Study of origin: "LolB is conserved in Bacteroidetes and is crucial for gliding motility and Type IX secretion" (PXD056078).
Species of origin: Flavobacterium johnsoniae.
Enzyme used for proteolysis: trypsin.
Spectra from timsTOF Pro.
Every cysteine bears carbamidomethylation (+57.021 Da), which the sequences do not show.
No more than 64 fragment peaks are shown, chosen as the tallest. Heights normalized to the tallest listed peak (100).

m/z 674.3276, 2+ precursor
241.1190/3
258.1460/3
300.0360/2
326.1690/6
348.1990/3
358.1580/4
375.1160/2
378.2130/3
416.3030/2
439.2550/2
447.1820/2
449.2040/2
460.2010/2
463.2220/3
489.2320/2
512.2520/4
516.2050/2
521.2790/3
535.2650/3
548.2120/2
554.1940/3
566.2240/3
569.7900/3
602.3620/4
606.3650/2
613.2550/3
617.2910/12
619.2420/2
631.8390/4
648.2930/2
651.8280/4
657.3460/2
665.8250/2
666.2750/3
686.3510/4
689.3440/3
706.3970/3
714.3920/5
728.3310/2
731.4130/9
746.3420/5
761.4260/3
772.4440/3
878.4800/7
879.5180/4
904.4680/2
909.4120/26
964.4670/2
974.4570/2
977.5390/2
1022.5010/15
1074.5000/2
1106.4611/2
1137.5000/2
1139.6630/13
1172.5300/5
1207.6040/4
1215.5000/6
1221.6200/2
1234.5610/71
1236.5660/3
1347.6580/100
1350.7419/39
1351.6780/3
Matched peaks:
326.1690  b3
439.2550  b4
489.2320  int. PDIY
617.2910  y5
665.8250  p-NH3 2+
728.3310  y6-H2O
746.3420  y6
909.4120  y7
1022.5010  y8
1137.5000  y9
1234.5610  y10
1347.6580  p
Proposed sequence: IPDIYENQNNK
P(correct): 0.99
Alternative assignments: none in contention
Modified residues: none | Monoisotopic mass: 1346.6466 Da | Mass error: -4.4 ppm | Species: Flavobacterium johnsoniae | Measured neutral mass: 1346.641 Da | Order taken from the database: N7-K11